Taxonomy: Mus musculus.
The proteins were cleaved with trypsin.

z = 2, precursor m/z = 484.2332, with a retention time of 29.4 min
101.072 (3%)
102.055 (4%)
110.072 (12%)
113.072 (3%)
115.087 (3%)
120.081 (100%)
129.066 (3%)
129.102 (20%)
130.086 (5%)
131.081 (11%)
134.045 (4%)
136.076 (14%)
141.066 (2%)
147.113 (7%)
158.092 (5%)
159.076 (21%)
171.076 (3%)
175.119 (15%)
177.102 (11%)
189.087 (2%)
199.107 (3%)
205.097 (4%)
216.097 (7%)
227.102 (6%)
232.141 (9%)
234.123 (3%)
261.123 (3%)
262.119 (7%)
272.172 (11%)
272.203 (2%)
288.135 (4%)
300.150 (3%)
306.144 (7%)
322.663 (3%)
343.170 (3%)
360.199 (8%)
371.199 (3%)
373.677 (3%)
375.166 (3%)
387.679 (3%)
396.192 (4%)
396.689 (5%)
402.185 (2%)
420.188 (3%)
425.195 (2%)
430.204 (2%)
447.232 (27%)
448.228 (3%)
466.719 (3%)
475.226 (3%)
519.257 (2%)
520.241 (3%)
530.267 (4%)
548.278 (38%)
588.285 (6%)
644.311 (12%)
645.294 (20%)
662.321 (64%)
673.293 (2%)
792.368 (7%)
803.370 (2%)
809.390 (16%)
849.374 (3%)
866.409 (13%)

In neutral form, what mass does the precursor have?
Multiplying (m/z − 1.00728) by 2 gives a neutral mass of 966.452 Da.

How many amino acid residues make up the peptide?
9 amino acid residues.

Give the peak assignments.
101.07: imm Q | 120.08: imm F | 131.08: a2 | 141.07: b2-H2O | 158.09: y1-NH3 | 159.08: b2 | 171.08: int. TS-H2O | 175.12: y1 | 177.10: int. GF-CO | 189.09: int. TS | 205.10: int. GF | 216.10: int. NT | 232.14: y2 | 234.12: int. FN-CO | 262.12: int. FN | 288.14: b3-H2O | 306.14: b3 | 343.17: y3-NH3 | 360.20: y3 | 396.19: y7-H2O 2+ | 396.69: y7-NH3 2+ | 420.19: b4 | 425.20: y8-NH3 2+ | 430.20: y4-NH3 | 447.23: y4 | 475.23: prec-H2O 2+ | 530.27: y5-H2O | 548.28: y5 | 644.31: y6-H2O | 645.29: y6-NH3 | 662.32: y6 | 792.37: y7-NH3 | 809.39: y7 | 866.41: y8

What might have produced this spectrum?
TGFNTSQGR
Confidence: confident, 99%

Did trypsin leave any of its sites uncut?
No missed cleavages.

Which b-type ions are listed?
b2, b3 and b4.